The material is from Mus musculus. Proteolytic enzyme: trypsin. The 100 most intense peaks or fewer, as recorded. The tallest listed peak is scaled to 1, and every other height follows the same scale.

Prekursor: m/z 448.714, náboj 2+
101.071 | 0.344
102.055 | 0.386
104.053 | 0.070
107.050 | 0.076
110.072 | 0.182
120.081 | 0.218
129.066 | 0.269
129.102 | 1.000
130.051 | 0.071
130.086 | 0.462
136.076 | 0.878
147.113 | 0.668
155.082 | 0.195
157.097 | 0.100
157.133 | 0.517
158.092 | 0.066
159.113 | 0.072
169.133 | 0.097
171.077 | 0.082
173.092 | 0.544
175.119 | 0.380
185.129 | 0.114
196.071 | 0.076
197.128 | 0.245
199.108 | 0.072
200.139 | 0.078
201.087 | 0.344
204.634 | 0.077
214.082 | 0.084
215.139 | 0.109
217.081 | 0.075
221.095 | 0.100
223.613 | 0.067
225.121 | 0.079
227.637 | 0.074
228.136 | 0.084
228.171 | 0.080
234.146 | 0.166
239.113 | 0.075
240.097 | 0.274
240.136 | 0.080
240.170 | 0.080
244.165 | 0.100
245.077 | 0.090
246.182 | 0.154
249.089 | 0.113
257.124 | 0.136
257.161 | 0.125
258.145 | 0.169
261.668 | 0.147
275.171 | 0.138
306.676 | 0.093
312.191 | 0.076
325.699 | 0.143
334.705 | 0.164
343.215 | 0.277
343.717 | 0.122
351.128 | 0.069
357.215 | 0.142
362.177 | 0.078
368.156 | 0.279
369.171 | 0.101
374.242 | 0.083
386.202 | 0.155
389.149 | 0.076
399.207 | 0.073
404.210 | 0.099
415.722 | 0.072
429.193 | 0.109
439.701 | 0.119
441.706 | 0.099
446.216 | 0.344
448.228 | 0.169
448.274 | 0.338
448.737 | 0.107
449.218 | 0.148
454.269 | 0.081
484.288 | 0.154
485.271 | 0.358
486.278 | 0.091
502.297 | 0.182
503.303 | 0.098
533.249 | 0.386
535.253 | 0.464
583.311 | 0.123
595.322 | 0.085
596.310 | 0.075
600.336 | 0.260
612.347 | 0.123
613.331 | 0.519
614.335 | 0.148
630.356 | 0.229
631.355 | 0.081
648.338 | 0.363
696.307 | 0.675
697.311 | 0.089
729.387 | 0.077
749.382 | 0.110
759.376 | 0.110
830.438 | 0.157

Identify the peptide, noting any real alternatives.
#1 M(+15.99)TIMEQK, very strong, 99%

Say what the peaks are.
y(1)-H2O at 129.102 | y(1) at 147.113 | y(4) at 535.253 | y(1)-NH3 at 130.086 | imm(E) at 102.055 | y(5) at 648.338 | imm(Q) at 101.071 | y(2)-NH3 at 258.145 | y(3)-H2O at 386.202 | y(2) at 275.171 | y(2)-H2O at 257.161 | parent-H2O++ at 439.701 | b(2) at 249.089 | y(6) at 749.382 | a(2) at 221.095 | y(3) at 404.210 | b(3) at 362.177 | imm(M) at 104.053
Likely interfering peptide: KKVDELQQQVK (3+, m/z 448.26): y(2) at 246.182 | y(3) at 374.242 | y(4) at 502.297 | b(5) at 600.336 | y(5) at 630.356